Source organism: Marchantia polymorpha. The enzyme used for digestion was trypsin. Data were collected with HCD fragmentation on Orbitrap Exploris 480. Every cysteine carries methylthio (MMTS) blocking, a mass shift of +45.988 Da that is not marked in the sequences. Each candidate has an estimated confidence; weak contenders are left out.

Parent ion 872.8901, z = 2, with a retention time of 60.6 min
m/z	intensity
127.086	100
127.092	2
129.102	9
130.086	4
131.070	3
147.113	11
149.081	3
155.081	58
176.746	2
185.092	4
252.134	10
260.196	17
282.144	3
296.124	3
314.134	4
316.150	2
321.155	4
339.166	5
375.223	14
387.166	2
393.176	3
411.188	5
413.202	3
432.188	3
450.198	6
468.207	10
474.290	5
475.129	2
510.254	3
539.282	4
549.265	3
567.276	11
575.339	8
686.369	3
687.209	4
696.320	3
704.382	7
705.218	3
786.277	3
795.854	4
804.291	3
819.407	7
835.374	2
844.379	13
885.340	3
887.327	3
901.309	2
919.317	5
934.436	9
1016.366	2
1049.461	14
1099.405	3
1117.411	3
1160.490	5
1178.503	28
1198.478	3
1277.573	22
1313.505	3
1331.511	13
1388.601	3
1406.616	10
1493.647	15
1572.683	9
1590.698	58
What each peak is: {"147.113": "y1", "260.196": "y2", "375.223": "y3", "474.290": "y4", "575.339": "y5", "704.382": "y6", "819.407": "y7", "934.436": "y8", "1049.461": "y9", "1178.503": "y10", "1277.573": "y11", "1406.616": "y12", "1493.647": "y13", "1590.698": "y14", "795.854": "y14^2", "844.379": "y15^2", "155.081": "b2", "252.134": "b3", "339.166": "b4", "468.207": "b5", "567.276": "b6", "696.320": "b7", "129.102": "y1-H2O", "130.086": "y1-NH3", "686.369": "y6-H2O", "1160.490": "y10-H2O", "1388.601": "y12-H2O", "1572.683": "y14-H2O", "835.374": "y15-H2O^2", "321.155": "b4-H2O", "450.198": "b5-H2O", "549.265": "b6-H2O", "127.086": "a2", "539.282": "a6", "185.092": "internal PS", "282.144": "internal PPS", "296.124": "internal PSE-H2O", "314.134": "internal PSE", "316.150": "internal SEV", "411.188": "internal PPSE", "413.202": "internal PSEV", "475.129": "internal EDDD", "510.254": "internal PPSEV"}
Best hit: GPPSEVEDDDETVDLK
Estimated confidence: 99%
Other candidates: none
PTMs: none
Theoretical neutral mass: 1743.7687 Da
Error: -1.7 ppm
Order taken from the database: none